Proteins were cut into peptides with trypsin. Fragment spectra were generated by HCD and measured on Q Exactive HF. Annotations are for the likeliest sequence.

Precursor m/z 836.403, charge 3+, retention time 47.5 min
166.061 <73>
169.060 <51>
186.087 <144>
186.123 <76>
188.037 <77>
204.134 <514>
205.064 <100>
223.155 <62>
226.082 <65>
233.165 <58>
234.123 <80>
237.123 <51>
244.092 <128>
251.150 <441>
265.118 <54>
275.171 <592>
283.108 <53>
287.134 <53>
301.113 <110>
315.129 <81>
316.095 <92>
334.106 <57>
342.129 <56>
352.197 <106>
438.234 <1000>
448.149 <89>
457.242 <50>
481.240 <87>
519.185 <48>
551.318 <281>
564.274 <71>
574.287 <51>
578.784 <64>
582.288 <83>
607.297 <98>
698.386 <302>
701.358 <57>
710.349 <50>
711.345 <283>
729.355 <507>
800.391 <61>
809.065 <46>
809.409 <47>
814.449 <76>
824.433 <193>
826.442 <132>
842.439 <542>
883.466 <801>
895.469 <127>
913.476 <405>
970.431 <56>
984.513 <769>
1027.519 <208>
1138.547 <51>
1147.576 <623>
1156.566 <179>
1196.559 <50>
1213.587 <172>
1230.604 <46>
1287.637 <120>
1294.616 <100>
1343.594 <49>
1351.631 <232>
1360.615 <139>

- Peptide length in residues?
  It has 22 residues.

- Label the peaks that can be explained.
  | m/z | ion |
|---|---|
| 204.134 | y2+ +GK |
| 275.171 | y3+ +A |
| 438.234 | y4+ +Y |
| 551.318 | y5+ +I |
| 698.386 | y6+ +F |
| 826.442 | y7+ +Q |
| 883.466 | y8+ +G |
| 984.513 | y9+ +T |
| 1147.576 | y10+ +Y |
| 574.287 | y10++ |
| 1294.616 | y11+ +M[Oxidation] |
| 1351.631 | y12+ +G |
| 251.150 | b2+ +LH |
| 352.197 | b3+ +T |
| 481.240 | b4+ +E |
| 582.288 | b5+ +T |
| 729.355 | b6+ +F |
| 842.439 | b7+ +I |
| 913.476 | b8+ +A |
| 457.242 | b8++ |
| 1027.519 | b9+ +N |
| 1156.566 | b10+ +E |
| 578.784 | b10++ |
| 1213.587 | b11+ +G |
| 607.297 | b11++ |
| 1360.615 | b12+ +M[Oxidation] |
| 186.123 | y2-H2O+ |
| 1287.637 | y12-CH4SO+ |
| 564.274 | b5-H2O+ |
| 711.345 | b6-H2O+ |
| 824.433 | b7-H2O+ |
| 895.469 | b8-H2O+ |
| 1138.547 | b10-H2O+ |
| 1196.559 | b11-NH3+ |
| 1343.594 | b12-NH3+ |
| 970.431 | b17-NH3++ |
| 223.155 | a2+ |
| 701.358 | a6+ |
| 814.449 | a7+ |
| 186.087 | int(AN) |
| 205.064 | int(GM[Oxidation]) |
| 226.082 | int(NE-H2O) |
| 237.123 | int(YT-CO) |
| 244.092 | int(NE) |
| 265.118 | int(YT) |
| 287.134 | int(TGQ) |
| 301.113 | int(NEG) |
| 315.129 | int(ANE) |
| 316.095 | int(EGM[Oxidation]-H2O) |
| 334.106 | int(EGM[Oxidation]) |
| 448.149 | int(NEGM[Oxidation]) |

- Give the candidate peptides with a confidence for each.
  LHTETFIANEGM[Oxidation]YTGQFIYAGK
Match confidence: firm

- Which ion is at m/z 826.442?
  m/z 826.442 is identified as y7+, representing the last 7 residues (QFIYAGK), charge 1+.